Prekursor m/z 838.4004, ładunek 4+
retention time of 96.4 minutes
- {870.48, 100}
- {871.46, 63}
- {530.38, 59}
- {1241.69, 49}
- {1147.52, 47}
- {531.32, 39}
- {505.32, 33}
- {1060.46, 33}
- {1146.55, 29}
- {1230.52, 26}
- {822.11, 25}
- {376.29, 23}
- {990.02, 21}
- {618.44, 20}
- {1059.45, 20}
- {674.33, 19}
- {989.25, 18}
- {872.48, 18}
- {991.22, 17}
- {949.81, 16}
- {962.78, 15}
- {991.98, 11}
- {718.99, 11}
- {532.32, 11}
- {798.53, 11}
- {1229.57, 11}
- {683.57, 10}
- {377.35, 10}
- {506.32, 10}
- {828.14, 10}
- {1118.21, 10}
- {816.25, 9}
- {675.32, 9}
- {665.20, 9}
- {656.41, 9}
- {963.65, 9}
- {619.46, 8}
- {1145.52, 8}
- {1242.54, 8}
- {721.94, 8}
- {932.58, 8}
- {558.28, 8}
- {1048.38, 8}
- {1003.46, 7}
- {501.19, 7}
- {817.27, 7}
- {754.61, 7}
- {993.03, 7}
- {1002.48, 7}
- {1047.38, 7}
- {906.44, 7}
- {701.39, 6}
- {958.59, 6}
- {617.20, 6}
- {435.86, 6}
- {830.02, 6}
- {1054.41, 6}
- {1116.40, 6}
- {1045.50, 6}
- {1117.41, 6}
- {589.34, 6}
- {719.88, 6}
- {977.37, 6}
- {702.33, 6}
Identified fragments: y(1) at 376.29; y(2) at 505.32; y(3) at 618.44; y(10) 2+ at 683.57; y(11) 2+ at 718.99; y(12) 2+ at 754.61; y(16) 2+ at 962.78; b(4) at 674.33; b(6) at 870.48; y(8)-H2O at 1145.52; y(8)-NH3 at 1146.55; b(4)-H2O at 656.41; y(2) isotope at 506.32; y(3) isotope at 619.46; b(4) isotope at 675.32; b(6) isotope at 871.46
Plausible peptides:
  (tmt)-DEVTPVPGGC(cam)EGPMTSAASDQSDSQLEK(tmt) [90%]
Modifications: a TMT 6/10/11-plex tag on the N-terminus, carbamidomethylation on C10 and a TMT 6/10/11-plex tag on K28
Elemental formula: C132[13C]8H226N34[15N]2O54S2
Calculated mass: 3349.5696 Da
Precursor error: +0.9 ppm
Matched intensity: 36%
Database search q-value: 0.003
From protein: Biorientation of chromosomes in cell division protein 1-like 1 (BOD1L1, Q8NFC6)
Species: Homo sapiens
Observed mass: 3349.572 Da
Order taken from the database: D1-T4, P5-V6, P7-G12, P13-S16, S19-Q25

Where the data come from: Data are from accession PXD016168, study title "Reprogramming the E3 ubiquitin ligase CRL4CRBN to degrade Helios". Origin (species): Homo sapiens. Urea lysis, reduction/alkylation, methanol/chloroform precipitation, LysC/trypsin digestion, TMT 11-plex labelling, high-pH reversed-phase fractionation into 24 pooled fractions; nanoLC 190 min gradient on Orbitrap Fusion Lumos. Experimental condition: run type: fraction series; strain: Jurkat; material: cells; health: T-cell acute lymphoblastic leukemia cell line; time: 4 hours; tmt channels: vehicle (DMSO) x3, ALV1 1 µM, ALV2 1 µM; fraction: 2. Cleavage enzyme: trypsin. Precursors were fragmented using CID; instrument: Orbitrap Fusion Lumos. Low-resolution MS/MS; allow 0.5 m/z on fragment masses.